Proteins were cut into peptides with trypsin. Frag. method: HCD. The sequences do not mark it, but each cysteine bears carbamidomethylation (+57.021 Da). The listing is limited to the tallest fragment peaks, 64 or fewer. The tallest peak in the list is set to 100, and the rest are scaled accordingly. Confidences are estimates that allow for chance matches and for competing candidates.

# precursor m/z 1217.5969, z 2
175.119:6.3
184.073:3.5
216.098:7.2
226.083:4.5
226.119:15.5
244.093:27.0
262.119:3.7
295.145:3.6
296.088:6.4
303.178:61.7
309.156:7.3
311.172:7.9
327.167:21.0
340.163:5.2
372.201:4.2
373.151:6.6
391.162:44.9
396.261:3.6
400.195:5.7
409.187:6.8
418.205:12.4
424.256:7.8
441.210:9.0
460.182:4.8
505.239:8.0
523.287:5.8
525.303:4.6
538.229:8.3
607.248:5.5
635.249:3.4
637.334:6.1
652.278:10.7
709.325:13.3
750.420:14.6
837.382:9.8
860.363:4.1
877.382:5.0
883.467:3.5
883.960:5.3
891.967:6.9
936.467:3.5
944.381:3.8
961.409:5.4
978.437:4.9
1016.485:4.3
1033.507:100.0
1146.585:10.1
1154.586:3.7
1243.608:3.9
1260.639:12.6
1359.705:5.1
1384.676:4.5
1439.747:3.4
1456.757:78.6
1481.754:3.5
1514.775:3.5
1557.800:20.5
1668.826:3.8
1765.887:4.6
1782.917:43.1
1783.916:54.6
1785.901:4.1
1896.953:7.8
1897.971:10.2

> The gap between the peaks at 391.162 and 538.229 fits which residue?
The gap comes to 147.067. The residue that fits is phenylalanine (F), residue mass 147.068.

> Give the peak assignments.
y10 at 1033.507 | y14 at 1456.757 | y3 at 303.178 | y17 isotope at 1783.916 | b3 at 391.162 | y17 at 1782.917 | b2 at 244.093 | int. PQT at 327.167 | y15 at 1557.800 | int. PQ at 226.119 | y7 at 709.325 | y12 at 1260.639 | y4 at 418.205 | b5 at 652.278 | y18 isotope at 1897.971 | y11 at 1146.585 | y8 at 837.382 | int. NPQT at 441.210 | b4 at 538.229 | y5 at 505.239 | int. PVN at 311.172 | int. PVNI at 424.256 | y18 at 1896.953 | int. PQT-H2O at 309.156 | a2 at 216.098 | y17^2+ at 891.967 | int. FFN at 409.187 | b3-H2O at 373.151 | y1 at 175.119 | int. PQTPVN at 637.334 | int. PQTPV at 523.287 | y4-H2O at 400.195 | b8-NH3 at 961.409 | int. NPQ at 340.163 | y13 at 1359.705 | b7 at 877.382 | b8 at 978.437 | b16-NH3 at 1765.887 | b2-H2O at 226.083 | b12-NH3 at 1384.676 | y10-NH3 at 1016.485 | b7-NH3 at 860.363 | y12-NH3 at 1243.608 | y16-NH3 at 1668.826 | int. FN at 262.119 | int. FF at 295.145 | y9 at 936.467 | y14-NH3 at 1439.747 | b5-NH3 at 635.249

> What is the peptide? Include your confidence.
NEFFNPQTPVNIPVQGFSN[Deamidated]GAR
Confidence: 0.99
Alternative assignments: none in contention

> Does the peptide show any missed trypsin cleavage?
It has none.